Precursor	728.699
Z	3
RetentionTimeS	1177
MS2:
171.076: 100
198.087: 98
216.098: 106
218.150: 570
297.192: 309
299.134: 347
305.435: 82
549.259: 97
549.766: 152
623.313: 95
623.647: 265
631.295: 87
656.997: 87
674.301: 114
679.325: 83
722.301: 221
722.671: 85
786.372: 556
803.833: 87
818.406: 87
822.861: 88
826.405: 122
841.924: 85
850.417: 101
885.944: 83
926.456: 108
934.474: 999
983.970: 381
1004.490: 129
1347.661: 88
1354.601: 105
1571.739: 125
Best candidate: AGSTPAKPVNQEWSNRQDAK
Estimated confidence: 99%
Mods: none; Monoisotopic mass: 2183.0719 Da; Intensity explained: 72%; Cleavages seen: 10 of 19; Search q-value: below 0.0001
Assignments: [(198.087, "b3-H2O"), (216.098, "b3"), (218.150, "y2"), (297.192, "int(PAK)"), (299.134, "b4-H2O"), (631.295, "y10++"), (656.997, "y17+++"), (679.325, "y11-H2O++"), (786.372, "y13++"), (818.406, "y7"), (841.924, "y14-NH3++"), (850.417, "y14++"), (885.944, "y15++"), (926.456, "b17++"), (934.474, "y16++"), (983.970, "b18++"), (1004.490, "y8"), (1571.739, "y13")]

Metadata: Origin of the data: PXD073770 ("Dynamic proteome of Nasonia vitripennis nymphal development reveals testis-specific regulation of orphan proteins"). The biological source of the sample is Nasonia vitripennis. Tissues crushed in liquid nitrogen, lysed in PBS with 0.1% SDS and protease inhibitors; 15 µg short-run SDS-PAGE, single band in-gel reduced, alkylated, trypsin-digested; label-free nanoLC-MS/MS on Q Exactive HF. Digest: trypsin. Which instrument? Q Exactive HF.